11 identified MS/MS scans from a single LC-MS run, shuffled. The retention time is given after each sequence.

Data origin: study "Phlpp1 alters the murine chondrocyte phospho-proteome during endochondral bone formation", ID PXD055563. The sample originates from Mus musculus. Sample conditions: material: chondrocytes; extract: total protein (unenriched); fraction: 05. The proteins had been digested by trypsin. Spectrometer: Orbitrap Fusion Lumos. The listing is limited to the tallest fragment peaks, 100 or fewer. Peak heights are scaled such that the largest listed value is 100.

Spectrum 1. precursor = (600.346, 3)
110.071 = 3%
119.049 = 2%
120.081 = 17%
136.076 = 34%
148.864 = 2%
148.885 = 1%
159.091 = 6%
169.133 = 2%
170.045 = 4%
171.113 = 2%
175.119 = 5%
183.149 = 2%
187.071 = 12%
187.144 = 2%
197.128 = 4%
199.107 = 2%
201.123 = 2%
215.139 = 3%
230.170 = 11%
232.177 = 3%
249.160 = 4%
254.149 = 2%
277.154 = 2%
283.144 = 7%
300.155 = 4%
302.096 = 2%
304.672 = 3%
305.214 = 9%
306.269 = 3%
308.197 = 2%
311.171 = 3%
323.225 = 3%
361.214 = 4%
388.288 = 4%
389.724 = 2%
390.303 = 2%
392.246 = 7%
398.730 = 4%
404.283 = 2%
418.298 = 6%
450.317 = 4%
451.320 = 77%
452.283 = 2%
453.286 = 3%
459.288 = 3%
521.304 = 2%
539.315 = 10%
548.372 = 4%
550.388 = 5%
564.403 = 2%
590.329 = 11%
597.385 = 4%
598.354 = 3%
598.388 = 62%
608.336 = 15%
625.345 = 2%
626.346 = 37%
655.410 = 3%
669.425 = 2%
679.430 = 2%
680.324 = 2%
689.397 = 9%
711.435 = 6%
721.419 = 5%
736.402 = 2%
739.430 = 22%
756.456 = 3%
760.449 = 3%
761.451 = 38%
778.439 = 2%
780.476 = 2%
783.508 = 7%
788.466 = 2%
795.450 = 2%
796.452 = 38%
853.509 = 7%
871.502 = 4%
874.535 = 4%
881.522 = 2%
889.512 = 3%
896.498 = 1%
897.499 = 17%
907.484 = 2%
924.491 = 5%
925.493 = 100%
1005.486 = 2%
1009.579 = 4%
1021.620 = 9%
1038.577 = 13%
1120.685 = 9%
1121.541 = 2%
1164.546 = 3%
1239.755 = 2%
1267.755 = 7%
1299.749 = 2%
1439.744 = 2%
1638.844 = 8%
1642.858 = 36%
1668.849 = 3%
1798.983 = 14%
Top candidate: [TMTpro]-SFSLGEIYFK[TMTpro] (confident, 99%)
Explained peaks: imm. F at 120.081, imm. Y at 136.076, internal-LG at 171.113, internal-GE at 187.071, internal-SL at 201.123, internal-IY-28 at 249.160, internal-IY at 277.154, internal-LGE at 300.155, cleaved tag at 305.214, b1 at 392.246, y1 at 451.320, b2-18 at 521.304, b2 at 539.315, a3 at 598.354, y2 at 598.388, b3-18 at 608.336, b3 at 626.346, a4 at 711.435, b4-18 at 721.419, b4 at 739.430, y3 at 761.451, b5-18 at 778.439, b5 at 796.452, y4 at 874.535, a6 at 897.499, b6-18 at 907.484, b6 at 925.493, b7 at 1038.577
tR = 110.0 min

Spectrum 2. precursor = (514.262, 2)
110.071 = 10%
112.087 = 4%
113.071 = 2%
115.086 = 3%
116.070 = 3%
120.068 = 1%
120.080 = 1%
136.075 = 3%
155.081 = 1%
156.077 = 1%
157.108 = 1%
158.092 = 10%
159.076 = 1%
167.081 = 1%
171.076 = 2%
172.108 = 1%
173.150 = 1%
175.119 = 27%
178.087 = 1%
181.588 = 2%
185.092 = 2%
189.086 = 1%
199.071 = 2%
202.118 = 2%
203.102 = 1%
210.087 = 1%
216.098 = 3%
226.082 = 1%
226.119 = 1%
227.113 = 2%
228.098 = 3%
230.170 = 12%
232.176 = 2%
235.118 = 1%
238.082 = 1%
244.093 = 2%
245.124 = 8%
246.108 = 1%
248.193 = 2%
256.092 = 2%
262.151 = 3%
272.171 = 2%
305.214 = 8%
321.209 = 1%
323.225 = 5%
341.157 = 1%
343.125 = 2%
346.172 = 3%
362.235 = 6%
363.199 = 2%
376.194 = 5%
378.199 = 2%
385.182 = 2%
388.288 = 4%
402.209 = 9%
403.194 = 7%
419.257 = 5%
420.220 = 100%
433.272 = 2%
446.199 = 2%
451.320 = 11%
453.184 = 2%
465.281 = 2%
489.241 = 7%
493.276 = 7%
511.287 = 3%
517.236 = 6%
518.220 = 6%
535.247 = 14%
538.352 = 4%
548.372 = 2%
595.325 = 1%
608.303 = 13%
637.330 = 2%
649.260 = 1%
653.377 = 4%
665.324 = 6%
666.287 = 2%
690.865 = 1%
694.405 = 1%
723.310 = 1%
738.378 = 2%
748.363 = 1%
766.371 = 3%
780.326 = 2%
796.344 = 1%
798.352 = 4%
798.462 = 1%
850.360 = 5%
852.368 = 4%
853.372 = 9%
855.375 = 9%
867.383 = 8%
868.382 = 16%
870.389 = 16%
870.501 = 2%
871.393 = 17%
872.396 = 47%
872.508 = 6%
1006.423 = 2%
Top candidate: [TMTpro]-GMDGTSR (confident, 99%)
Explained peaks: imm. R-17 at 112.087, y1-18 at 157.108, y1-17 at 158.092, internal-GT at 159.076, internal-TS-18 at 171.076, y1 at 175.119, internal-TS at 189.086, internal-GTS-18 at 228.098, y2-17 at 245.124, internal-GTS at 246.108, y2 at 262.151, cleaved tag at 305.214, y3-17 at 346.172, b1 at 362.235, y3 at 363.199, y4-18 at 402.209, y4-17 at 403.194, y4 at 420.220, a2 at 465.281, b2 at 493.276, y5-18 at 517.236, y5-17 at 518.220, y5 at 535.247, b3 at 608.303, a4 at 637.330, y6-17 at 649.260, b4 at 665.324, y6 at 666.287, a5 at 738.378, b5-18 at 748.363, b5 at 766.371
tR = 24.2 min

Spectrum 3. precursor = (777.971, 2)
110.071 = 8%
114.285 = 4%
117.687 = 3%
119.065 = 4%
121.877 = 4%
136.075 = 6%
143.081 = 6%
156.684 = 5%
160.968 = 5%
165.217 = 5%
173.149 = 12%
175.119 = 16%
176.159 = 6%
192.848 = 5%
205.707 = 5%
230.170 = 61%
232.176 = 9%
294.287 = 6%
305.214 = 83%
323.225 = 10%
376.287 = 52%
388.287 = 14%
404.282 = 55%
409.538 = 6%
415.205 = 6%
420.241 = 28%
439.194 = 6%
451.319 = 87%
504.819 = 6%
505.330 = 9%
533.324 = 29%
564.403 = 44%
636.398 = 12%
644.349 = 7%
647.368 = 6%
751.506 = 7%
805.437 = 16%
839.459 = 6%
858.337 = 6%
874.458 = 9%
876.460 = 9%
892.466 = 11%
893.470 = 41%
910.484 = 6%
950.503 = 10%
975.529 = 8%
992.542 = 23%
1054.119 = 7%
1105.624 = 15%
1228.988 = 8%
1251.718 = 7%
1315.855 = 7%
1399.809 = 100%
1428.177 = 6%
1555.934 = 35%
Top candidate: [TMTpro]-VEGGGTSVIK[TMTpro] (confident, 99%)
Explained peaks: cleaved tag at 305.214, a1 at 376.287, b1 at 404.282, y1 at 451.319, a2 at 505.330, b2 at 533.324, y2 at 564.403, b4 at 647.368, b6 at 805.437, b7-18 at 874.458, b7 at 892.466
tR = 63.2 min

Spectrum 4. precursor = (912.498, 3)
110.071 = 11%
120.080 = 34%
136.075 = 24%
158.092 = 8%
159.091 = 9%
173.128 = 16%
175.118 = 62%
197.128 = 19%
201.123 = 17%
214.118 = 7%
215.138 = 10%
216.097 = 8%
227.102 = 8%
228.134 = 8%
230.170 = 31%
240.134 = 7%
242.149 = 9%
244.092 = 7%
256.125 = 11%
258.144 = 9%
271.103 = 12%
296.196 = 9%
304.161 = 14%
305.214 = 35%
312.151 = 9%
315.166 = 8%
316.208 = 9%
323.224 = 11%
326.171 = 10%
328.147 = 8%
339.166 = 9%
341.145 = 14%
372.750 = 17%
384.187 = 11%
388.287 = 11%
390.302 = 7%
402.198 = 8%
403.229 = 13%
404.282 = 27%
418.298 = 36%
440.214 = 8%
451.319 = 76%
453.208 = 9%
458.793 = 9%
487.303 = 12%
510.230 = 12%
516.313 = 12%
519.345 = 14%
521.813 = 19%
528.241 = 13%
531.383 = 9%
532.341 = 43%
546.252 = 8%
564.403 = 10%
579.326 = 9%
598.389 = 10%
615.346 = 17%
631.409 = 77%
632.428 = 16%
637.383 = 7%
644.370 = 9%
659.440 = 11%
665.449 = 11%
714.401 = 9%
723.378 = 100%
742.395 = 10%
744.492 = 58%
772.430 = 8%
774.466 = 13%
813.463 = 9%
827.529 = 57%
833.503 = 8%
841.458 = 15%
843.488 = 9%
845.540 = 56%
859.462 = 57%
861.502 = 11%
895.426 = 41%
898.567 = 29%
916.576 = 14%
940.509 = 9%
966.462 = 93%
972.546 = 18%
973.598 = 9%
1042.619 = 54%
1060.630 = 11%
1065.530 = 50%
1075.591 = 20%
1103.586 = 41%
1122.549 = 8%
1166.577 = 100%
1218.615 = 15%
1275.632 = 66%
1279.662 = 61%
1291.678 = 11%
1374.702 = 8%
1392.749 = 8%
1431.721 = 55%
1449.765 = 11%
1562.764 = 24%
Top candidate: [TMTpro]-VQVLTAGSLMGVGDMISQQLVER (confident, 99%)
Explained peaks: y1-17 at 158.092, y1 at 175.118, internal-GVG at 214.118, internal-AGS at 216.097, internal-GSL-18 at 240.134, internal-GSL at 258.144, y2 at 304.161, cleaved tag at 305.214, y3 at 403.229, b1 at 404.282, y4 at 516.313, b2 at 532.341, b3 at 631.409, y5 at 644.370, b4 at 744.492, y6 at 772.430, b5-18 at 827.529, y7-18 at 841.458, b5 at 845.540, y7 at 859.462, b6-18 at 898.567, b6 at 916.576, y8 at 972.546, b7 at 973.598, b8-18 at 1042.619, b8 at 1060.630, y9 at 1103.586, y10 at 1218.615, y11 at 1275.632, y12 at 1374.702, y13 at 1431.721, y14 at 1562.764
tR = 127.8 min

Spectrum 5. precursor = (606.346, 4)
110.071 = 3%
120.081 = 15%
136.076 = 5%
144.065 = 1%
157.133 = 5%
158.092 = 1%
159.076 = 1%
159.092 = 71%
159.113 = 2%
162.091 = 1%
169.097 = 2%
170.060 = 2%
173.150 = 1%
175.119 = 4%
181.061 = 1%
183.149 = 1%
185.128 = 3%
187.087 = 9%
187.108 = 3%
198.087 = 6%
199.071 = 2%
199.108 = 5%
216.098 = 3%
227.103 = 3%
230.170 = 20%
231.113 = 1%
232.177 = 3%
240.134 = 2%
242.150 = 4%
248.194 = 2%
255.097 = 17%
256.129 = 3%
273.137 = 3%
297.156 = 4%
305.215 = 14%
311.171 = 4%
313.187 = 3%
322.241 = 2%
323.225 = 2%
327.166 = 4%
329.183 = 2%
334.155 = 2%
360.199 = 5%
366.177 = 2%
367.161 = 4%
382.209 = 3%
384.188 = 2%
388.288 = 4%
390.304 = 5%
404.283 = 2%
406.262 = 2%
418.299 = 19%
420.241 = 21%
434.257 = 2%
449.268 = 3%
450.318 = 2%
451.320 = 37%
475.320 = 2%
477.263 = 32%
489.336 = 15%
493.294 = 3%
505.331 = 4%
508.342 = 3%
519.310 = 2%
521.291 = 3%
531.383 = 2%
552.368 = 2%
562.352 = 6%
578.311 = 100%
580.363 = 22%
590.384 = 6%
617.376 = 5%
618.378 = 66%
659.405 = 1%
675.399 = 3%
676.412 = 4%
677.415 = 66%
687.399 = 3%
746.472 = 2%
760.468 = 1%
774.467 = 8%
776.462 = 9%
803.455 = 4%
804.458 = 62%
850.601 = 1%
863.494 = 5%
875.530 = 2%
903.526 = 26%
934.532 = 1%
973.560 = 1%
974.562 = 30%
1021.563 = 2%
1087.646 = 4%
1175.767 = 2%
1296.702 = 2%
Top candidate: [TMTpro]-LAEWVAIQSVSAWPEK[TMTpro] (confident, 99%)
Explained peaks: internal-AI-28 at 157.133, internal-SA at 159.076, imm. W at 159.092, internal-SV-28 at 159.113, internal-SV-18 at 169.097, internal-AI at 185.128, internal-SV at 187.108, internal-QS-18 at 198.087, internal-PE-28 at 199.108, internal-QS at 216.098, internal-PE at 227.103, internal-IQ at 242.150, cleaved tag at 305.215, internal-IQS-18 at 311.171, internal-AIQ at 313.187, internal-IQS at 329.183, a1 at 390.304, b1 at 418.299, y1 at 451.320, b2 at 489.336, y2-18 at 562.352, y2 at 580.363, a3 at 590.384, b3 at 618.378, y3-18 at 659.405, y3 at 677.415, a4 at 776.462, b4 at 804.458, y4 at 863.494, a5 at 875.530, b5 at 903.526, y5 at 934.532, b6 at 974.562, y6 at 1021.563, b7 at 1087.646
tR = 121.2 min

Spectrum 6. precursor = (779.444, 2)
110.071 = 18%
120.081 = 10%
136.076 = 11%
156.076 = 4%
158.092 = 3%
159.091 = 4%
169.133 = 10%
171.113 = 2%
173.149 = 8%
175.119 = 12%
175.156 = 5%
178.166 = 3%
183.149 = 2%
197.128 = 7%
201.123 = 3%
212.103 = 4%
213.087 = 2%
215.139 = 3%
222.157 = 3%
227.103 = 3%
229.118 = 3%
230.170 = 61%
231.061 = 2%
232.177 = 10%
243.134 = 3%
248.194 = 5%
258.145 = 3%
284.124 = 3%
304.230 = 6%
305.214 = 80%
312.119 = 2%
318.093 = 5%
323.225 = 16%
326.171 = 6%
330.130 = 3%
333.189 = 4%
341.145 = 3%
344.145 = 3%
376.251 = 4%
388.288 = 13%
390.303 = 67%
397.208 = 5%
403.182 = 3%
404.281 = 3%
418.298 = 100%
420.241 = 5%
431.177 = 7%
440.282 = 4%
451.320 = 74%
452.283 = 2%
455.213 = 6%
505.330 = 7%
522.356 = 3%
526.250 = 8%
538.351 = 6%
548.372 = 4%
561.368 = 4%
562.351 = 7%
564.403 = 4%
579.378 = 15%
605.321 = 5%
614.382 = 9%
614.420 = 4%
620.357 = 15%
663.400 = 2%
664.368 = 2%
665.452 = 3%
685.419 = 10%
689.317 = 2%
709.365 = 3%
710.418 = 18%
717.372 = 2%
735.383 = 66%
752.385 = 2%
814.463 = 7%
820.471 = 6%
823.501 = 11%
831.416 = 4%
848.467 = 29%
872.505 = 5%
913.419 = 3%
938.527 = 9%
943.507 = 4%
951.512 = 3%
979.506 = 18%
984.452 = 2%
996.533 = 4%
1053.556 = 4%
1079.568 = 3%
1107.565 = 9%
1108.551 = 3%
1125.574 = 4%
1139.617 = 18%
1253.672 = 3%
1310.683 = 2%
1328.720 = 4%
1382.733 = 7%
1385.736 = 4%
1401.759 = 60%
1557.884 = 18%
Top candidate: [TMTpro]-ISDDLMQK[TMTpro] (confident, 99%)
Explained peaks: internal-DL-28 at 201.123, internal-DL at 229.118, internal-DD at 231.061, cleaved tag at 305.214, internal-SDD at 318.093, internal-DDL at 344.145, a1 at 390.303, b1 at 418.298, internal-SDDL at 431.177, y1 at 451.320, b2 at 505.330, y2-18 at 561.368, y2-17 at 562.351, y2 at 579.378, b3 at 620.357, y3 at 710.418, b4-18 at 717.372, b4 at 735.383, a5 at 820.471, y4 at 823.501, b5 at 848.467, y5 at 938.527, a6 at 951.512, b6 at 979.506, y6 at 1053.556, a7 at 1079.568, b7 at 1107.565, prec at 1557.884
Looks chimeric with: [TMTpro]-LPVEEAYK[TMTpro], charge 2, m/z 778.96; its peaks: y2 at 614.382, b3 at 614.420, y3 at 685.419, y4 at 814.463, b5 at 872.505, y5 at 943.507, y7 at 1139.617
tR = 79.5 min

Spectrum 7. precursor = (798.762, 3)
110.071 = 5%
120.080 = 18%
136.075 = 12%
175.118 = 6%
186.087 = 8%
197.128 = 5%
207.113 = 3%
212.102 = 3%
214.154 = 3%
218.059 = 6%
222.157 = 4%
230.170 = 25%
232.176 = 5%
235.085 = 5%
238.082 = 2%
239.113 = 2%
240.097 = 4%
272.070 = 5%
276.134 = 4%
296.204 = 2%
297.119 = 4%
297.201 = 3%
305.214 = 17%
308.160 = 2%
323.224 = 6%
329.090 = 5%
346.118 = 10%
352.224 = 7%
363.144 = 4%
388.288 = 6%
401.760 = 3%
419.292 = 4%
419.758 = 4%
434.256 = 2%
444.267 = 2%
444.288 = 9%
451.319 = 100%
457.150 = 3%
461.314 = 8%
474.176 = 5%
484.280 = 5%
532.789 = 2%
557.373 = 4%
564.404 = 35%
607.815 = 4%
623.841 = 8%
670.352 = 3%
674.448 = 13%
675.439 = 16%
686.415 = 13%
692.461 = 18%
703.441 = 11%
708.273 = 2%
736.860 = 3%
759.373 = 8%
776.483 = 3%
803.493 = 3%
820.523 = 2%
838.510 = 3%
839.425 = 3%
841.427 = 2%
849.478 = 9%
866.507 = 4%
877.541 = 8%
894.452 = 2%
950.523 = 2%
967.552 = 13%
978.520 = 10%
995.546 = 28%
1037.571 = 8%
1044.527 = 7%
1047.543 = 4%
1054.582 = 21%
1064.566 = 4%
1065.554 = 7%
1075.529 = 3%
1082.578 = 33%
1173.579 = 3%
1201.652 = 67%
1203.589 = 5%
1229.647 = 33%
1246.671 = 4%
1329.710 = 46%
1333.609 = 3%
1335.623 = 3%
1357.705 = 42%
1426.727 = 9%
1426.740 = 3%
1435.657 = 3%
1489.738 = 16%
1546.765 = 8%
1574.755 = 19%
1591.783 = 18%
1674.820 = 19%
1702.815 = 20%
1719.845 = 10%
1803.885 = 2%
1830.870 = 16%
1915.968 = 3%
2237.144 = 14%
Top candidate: [TMTpro]-RLEYESFQC[Carbamidomethyl]GQQIK[TMTpro] (confident, 99%)
Explained peaks: imm. F at 120.080, imm. Y at 136.075, internal-GQ at 186.087, internal-C[Carbamidomethyl]G at 218.059, internal-FQ at 276.134, cleaved tag at 305.214, internal-QC[Carbamidomethyl]G at 346.118, b3^2 at 352.224, y1 at 451.319, b1 at 461.314, internal-QC[Carbamidomethyl]GQ at 474.176, b6-18^2 at 532.789, b2-17 at 557.373, y2 at 564.404, b8-18^2 at 670.352, y3-18 at 674.448, b3-17 at 686.415, y3 at 692.461, b3 at 703.441, b9^2 at 759.373, y4-17 at 803.493, y4 at 820.523, a4 at 838.510, b4-17 at 849.478, b4 at 866.507, y5 at 877.541, a5 at 967.552, b5-17 at 978.520, b5 at 995.546, y6 at 1037.571, a6 at 1054.582, b6-18 at 1064.566, b6-17 at 1065.554, b6 at 1082.578, a7 at 1201.652, b7 at 1229.647, a8 at 1329.710, b8 at 1357.705, a10 at 1546.765, b10 at 1574.755, y11-17 at 1674.820, b11 at 1702.815, b12 at 1830.870
tR = 70.1 min

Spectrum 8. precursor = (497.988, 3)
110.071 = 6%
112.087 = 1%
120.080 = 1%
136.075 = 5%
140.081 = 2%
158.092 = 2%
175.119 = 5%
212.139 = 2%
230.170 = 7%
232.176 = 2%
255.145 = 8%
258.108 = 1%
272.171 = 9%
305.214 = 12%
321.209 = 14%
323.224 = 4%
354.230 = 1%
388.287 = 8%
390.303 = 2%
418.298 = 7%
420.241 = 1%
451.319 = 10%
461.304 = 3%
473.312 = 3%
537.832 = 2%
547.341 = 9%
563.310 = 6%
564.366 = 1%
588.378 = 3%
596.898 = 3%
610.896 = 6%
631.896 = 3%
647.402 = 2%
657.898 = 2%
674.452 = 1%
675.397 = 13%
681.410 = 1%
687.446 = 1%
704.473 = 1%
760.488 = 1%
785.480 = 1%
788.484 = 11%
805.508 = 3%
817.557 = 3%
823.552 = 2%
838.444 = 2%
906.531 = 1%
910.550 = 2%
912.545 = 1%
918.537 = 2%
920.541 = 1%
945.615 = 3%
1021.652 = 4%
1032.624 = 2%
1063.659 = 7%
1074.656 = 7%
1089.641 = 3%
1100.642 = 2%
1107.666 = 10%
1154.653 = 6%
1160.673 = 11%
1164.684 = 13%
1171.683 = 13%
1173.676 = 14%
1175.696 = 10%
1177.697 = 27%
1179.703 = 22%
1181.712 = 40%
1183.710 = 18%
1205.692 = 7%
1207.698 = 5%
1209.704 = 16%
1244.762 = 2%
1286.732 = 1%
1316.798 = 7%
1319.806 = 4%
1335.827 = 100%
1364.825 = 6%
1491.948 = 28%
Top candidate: [TMTpro]-LEQLK[TMTpro]PR (confident, 99%)
Explained peaks: imm. R-17 at 112.087, y1-17 at 158.092, y1 at 175.119, y2-17 at 255.145, y2 at 272.171, cleaved tag at 305.214, a1 at 390.303, b1 at 418.298, y5^2 at 473.312, y6^2 at 537.832, b2 at 547.341, b5^2 at 610.896, a3 at 647.402, b3 at 675.397, y3-17 at 687.446, y3 at 704.473, a4 at 760.488, b4 at 788.484, y4 at 817.557, y5 at 945.615, y6 at 1074.656, prec at 1491.948
tR = 66.1 min

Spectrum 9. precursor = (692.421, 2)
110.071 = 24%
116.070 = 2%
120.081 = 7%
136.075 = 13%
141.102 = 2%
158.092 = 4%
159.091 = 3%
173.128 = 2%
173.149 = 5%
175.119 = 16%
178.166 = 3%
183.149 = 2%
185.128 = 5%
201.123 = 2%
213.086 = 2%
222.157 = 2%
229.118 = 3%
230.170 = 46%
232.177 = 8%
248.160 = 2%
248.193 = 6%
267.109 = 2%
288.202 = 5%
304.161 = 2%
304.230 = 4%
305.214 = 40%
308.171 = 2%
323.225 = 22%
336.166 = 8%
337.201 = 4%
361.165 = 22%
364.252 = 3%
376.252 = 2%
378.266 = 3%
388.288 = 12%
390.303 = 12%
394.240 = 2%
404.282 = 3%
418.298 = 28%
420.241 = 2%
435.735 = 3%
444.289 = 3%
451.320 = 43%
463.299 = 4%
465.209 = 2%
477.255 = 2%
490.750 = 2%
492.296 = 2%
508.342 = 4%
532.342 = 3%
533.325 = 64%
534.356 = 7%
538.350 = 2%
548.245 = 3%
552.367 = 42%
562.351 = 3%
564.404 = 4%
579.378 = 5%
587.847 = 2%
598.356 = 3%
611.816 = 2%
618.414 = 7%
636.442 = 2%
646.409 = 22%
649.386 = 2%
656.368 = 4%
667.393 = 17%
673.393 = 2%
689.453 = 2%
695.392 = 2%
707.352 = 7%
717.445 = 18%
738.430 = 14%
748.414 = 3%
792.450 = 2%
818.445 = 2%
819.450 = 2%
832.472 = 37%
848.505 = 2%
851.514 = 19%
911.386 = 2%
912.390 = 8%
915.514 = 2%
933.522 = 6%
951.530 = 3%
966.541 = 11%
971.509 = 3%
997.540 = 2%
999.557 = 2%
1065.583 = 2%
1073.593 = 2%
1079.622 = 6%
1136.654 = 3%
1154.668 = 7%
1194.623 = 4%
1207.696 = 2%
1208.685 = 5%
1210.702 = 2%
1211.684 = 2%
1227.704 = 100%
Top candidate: [TMTpro]-LDLADTK[TMTpro] (confident, 99%)
Explained peaks: cleaved tag at 305.214, a1 at 390.303, b1 at 418.298, y1 at 451.320, b2 at 533.325, y2-18 at 534.356, y2 at 552.367, a3 at 618.414, b3 at 646.409, y3-18 at 649.386, y3 at 667.393, a4 at 689.453, b4 at 717.445, y4 at 738.430, b5 at 832.472, y5 at 851.514, b6-18 at 915.514, b6 at 933.522, y6 at 966.541
tR = 76.6 min

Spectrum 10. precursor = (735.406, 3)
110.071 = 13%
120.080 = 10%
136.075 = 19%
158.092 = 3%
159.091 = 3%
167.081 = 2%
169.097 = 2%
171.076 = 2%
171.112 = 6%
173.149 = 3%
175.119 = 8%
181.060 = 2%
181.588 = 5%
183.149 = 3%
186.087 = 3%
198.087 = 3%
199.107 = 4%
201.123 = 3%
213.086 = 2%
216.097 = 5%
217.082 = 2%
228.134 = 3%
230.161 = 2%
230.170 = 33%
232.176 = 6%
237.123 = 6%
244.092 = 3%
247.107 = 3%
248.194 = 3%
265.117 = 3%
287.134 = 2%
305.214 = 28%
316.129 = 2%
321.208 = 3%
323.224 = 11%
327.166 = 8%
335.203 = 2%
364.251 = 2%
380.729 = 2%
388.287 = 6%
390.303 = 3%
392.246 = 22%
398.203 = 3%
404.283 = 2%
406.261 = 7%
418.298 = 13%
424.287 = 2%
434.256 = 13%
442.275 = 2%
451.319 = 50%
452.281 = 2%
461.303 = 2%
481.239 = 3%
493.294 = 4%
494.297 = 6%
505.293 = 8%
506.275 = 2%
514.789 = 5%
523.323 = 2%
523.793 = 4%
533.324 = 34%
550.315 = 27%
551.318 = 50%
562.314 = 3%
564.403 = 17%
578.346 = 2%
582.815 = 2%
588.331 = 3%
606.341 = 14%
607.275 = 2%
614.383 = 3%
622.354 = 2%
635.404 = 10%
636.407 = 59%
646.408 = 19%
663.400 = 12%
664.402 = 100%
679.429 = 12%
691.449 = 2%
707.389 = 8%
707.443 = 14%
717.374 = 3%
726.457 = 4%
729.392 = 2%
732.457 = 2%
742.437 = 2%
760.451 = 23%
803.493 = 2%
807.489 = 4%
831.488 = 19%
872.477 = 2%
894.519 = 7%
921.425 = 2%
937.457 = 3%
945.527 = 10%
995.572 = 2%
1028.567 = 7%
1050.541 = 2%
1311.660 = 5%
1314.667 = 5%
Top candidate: [TMTpro]-LDINANTYTSQDLK[TMTpro] (confident, 99%)
Explained peaks: imm. Y at 136.075, internal-ANT at 287.134, cleaved tag at 305.214, a1 at 390.303, b1 at 418.298, y1 at 451.319, b2 at 533.324, y2 at 564.403, b3 at 646.408, y3 at 679.429, a4 at 732.457, b4-18 at 742.437, b4 at 760.451, a5 at 803.493, y4 at 807.489, b5 at 831.488, y5 at 894.519, b6 at 945.527, y6 at 995.572, b7-18 at 1028.567
tR = 86.0 min

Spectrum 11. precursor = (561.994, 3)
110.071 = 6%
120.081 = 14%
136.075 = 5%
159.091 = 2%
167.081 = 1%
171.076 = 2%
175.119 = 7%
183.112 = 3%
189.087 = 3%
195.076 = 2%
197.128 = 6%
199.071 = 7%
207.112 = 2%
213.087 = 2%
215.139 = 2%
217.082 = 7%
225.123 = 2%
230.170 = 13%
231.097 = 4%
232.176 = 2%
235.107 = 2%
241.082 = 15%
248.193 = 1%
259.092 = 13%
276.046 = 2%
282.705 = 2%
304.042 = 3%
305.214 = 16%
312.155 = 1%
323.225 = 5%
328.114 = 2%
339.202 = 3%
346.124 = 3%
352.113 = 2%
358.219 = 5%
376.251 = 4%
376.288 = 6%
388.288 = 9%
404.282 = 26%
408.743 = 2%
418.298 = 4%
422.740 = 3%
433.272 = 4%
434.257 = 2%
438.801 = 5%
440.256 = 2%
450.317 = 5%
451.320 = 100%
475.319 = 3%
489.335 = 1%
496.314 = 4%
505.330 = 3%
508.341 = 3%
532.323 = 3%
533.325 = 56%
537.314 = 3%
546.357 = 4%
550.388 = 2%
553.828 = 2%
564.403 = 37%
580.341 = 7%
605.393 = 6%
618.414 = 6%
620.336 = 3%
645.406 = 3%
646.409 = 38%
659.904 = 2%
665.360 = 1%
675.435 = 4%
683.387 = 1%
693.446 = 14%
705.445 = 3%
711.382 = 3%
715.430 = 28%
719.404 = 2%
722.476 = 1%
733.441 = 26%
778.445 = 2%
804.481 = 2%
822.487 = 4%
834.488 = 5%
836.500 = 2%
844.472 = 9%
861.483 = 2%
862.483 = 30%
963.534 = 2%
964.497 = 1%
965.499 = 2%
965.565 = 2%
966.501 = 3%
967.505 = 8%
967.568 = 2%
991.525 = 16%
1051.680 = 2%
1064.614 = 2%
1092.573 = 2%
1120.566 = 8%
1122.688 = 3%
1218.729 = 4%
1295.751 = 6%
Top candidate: [TMTpro]-VELSEEELK[TMTpro] (confident, 99%)
Explained peaks: internal-SE-28 at 189.087, internal-SE-18 at 199.071, internal-SE at 217.082, internal-EE-28 at 231.097, internal-EE-18 at 241.082, internal-EE at 259.092, y2^2 at 282.705, cleaved tag at 305.214, internal-SEE-18 at 328.114, internal-SEE at 346.124, a1 at 376.288, b1 at 404.282, y1 at 451.320, a2 at 505.330, b2 at 533.325, y2 at 564.403, a3 at 618.414, b3 at 646.409, y3-18 at 675.435, y3 at 693.446, a4 at 705.445, b4-18 at 715.430, b4 at 733.441, y4-18 at 804.481, y4 at 822.487, a5 at 834.488, b5-18 at 844.472, b5 at 862.483, a6 at 963.534, b6 at 991.525, a7 at 1092.573, b7 at 1120.566
tR = 79.7 min